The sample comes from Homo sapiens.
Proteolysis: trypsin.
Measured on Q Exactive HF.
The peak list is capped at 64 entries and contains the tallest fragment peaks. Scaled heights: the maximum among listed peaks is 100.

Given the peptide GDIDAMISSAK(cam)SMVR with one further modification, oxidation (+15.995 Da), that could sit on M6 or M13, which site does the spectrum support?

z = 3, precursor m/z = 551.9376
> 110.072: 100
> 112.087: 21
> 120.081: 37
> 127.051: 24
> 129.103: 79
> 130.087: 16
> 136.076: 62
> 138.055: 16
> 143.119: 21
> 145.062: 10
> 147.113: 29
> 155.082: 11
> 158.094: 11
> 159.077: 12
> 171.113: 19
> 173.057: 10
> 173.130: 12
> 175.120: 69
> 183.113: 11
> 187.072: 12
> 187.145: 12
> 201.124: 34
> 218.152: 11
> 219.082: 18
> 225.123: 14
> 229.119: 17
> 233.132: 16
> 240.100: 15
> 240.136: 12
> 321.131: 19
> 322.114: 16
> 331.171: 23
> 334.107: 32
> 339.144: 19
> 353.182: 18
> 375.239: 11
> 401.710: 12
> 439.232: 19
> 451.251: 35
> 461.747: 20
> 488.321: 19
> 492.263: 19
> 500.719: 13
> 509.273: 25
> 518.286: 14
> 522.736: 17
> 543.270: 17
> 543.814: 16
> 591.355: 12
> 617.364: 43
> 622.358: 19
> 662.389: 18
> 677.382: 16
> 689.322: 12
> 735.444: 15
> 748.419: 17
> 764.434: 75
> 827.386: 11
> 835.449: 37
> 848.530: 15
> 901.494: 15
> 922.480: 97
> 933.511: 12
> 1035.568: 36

M6 bears the modification, and the peptide is GDIDAM(ox)ISSAK(cam)SMVR. Localization to M6 is in line with y7 at 835.449, y8 at 922.480 and y9 at 1035.568; localization to M13 is not.

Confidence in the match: 0.90
Fragment annotation: 175.120 is y1 +R, 492.263 is y4 +SMV, 677.382 is y5 +K(cam), 748.419 is y6 +A, 835.449 is y7 +S, 922.480 is y8 +S, 461.747 is y8^2+, 1035.568 is y9 +I, 518.286 is y9^2+, 173.057 is b2 +GD, 158.094 is y1-17, 145.062 is a2, 334.107 is int DAM(ox), 112.087 is imm. R-17